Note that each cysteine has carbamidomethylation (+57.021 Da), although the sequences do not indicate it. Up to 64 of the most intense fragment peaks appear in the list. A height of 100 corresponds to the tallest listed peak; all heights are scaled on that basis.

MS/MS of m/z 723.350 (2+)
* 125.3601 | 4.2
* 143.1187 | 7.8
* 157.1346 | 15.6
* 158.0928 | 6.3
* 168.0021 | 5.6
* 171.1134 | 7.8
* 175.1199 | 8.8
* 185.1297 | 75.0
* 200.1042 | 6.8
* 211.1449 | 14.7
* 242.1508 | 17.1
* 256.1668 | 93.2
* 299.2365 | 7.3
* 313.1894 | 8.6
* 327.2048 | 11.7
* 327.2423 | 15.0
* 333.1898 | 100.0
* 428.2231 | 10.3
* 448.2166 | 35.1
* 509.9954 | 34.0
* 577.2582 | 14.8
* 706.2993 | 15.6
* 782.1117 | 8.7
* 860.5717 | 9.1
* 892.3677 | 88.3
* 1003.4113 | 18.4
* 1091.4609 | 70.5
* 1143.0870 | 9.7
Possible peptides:
- LAAVAQGEEEN(+0.98)ASR: confident, 99%
PTMs: deamidation on N11
Backbone bonds with an ion: 9 of 13
Protein's organism: Homo sapiens
Measured neutral mass: 1444.685 Da
Order not fixed by the main ion series: L1-A2, A5-Q6, G7-E8, A12-S13
Assigned peaks:
m/z 143.1187: AV-CO internal
m/z 157.1346: a2
m/z 158.0928: y1-NH3
m/z 171.1134: AV internal
m/z 175.1199: y1
m/z 185.1297: b2
m/z 200.1042: AQ internal
m/z 242.1508: AAV internal
m/z 256.1668: b3
m/z 313.1894: AAVA internal
m/z 333.1898: y3
m/z 448.2166: y4
m/z 577.2582: y5
m/z 706.2993: y6
m/z 892.3677: y8
m/z 1003.4113: y9-NH3
m/z 1091.4609: y10

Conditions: The sample derives from Homo sapiens. The protease used was trypsin. Dissociation method: HCD.